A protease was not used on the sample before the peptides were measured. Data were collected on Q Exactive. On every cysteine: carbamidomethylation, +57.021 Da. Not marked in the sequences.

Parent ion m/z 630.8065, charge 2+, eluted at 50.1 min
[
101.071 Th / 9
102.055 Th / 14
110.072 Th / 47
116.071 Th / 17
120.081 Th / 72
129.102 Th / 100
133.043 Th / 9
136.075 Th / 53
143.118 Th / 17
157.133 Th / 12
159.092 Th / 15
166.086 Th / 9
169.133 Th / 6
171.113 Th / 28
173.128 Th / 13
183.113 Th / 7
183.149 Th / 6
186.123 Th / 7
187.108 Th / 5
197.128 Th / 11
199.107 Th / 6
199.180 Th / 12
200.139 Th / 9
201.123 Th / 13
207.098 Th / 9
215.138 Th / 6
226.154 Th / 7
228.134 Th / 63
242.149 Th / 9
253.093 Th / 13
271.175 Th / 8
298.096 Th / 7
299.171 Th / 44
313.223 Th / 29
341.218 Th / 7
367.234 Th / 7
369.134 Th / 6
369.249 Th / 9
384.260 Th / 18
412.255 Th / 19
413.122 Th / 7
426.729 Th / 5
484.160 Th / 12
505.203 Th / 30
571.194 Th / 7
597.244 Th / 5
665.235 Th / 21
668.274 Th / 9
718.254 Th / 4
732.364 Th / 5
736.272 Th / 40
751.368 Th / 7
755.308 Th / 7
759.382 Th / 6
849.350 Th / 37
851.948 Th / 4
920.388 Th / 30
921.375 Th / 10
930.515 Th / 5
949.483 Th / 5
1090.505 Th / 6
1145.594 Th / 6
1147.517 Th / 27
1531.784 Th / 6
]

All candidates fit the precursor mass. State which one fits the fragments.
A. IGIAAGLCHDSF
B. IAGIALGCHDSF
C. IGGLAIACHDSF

C, i.e. IGGLAIACHDSF. Matches (b and y ions) = 6 for A, 5 for B and 12 for C.

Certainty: almost certain
Fragment assignments: immonium H (110.072), immonium F (120.081), immonium C(cam) (133.043), a2 (143.118), y1 (166.086), b2 (171.113), a3 (200.139), b3 (228.134), internal GLA (242.149), internal HD (253.093), internal CH (298.096), internal GGLA (299.171), a4 (313.223), b4 (341.218), internal ACH (369.134), internal LAIA (369.249), a5 (384.260), b5 (412.255), internal CHD (413.122), internal ACHD (484.160), y4 (505.203), y5 (665.235), y6-H2O (718.254), y6 (736.272), y7 (849.350), y8 (920.388), y10 (1090.505), y11 (1147.517)